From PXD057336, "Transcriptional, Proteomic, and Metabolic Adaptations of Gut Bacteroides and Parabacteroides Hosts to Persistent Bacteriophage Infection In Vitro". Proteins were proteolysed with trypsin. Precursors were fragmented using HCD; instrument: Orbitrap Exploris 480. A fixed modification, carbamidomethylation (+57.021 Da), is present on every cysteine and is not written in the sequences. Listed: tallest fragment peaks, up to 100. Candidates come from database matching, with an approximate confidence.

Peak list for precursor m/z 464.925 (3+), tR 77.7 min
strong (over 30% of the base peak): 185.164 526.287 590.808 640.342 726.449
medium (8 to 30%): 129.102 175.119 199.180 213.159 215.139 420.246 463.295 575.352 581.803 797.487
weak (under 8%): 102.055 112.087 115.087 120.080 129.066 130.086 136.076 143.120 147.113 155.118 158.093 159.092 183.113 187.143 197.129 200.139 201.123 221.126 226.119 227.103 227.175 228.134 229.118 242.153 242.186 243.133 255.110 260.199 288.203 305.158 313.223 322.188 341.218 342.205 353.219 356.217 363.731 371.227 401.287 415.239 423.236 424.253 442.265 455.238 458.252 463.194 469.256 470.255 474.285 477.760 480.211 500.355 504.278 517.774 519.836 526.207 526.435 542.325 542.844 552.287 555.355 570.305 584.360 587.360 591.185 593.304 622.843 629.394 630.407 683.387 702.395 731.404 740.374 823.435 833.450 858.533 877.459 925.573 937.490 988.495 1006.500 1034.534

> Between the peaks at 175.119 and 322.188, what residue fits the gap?
Gap 147.069: phenylalanine (F), residue mass 147.068.

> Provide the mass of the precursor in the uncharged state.
The neutral mass is 1391.753 Da, from (m/z − 1.00728) × 3.

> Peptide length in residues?
Number of residues: 11.

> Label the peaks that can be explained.
102.055	Imm-E
112.087	Imm-R-NH3
120.080	Imm-F
158.093	y1-NH3
175.119	y1
185.164	a2
201.123	internal VE-CO
213.159	b2
227.103	internal EP
229.118	internal VE
305.158	y2-NH3
322.188	y2
342.205	b3
420.246	y6^2
423.236	y3
477.760	y7^2
517.774	y8-NH3^2
526.287	y8^2
552.287	y4-H2O
570.305	y4
581.803	y9-H2O^2
590.808	y9^2
640.342	y10^2
683.387	y5
937.490	y7-NH3
1034.534	y8-NH3

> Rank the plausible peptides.
LVEPDRIFTFR (99%)
Looks chimeric with: LIEIKAPEVILR (3+, m/z 465.30): b2 227.175, y2 288.203, b3 356.217, y3 401.287, y4 500.355, y5 629.394, y6 726.449, y7 797.487